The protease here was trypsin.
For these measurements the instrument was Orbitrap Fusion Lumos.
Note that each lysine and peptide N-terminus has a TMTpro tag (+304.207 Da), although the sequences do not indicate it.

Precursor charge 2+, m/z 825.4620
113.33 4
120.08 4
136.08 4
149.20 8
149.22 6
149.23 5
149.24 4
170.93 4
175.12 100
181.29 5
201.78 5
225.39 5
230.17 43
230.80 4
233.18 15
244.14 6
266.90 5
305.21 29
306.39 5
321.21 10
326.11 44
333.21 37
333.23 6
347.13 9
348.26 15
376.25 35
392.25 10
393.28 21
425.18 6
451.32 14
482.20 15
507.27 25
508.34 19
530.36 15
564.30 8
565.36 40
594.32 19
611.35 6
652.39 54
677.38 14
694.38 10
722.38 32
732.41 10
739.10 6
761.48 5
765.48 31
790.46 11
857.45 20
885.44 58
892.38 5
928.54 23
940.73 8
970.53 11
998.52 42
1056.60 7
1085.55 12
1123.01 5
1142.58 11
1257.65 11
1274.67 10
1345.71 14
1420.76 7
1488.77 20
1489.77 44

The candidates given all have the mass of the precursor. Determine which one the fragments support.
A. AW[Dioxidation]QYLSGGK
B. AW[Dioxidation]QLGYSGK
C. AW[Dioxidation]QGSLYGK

Selected: A, AW[Dioxidation]QYLSGGK.

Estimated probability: 90%
Peaks accounted for: [(136.08, "immonium Y"), (305.21, "tag ion"), (347.13, "int(W[Dioxidation]Q)"), (348.26, "a1"), (376.25, "b1"), (451.32, "y1"), (508.34, "y2"), (565.36, "y3"), (594.32, "b2"), (652.39, "y4"), (694.38, "a3"), (722.38, "b3"), (765.48, "y5"), (857.45, "a4"), (885.44, "b4"), (928.54, "y6"), (970.53, "a5"), (998.52, "b5"), (1056.60, "y7"), (1085.55, "b6"), (1142.58, "b7"), (1257.65, "y8-NH3"), (1274.67, "y8")]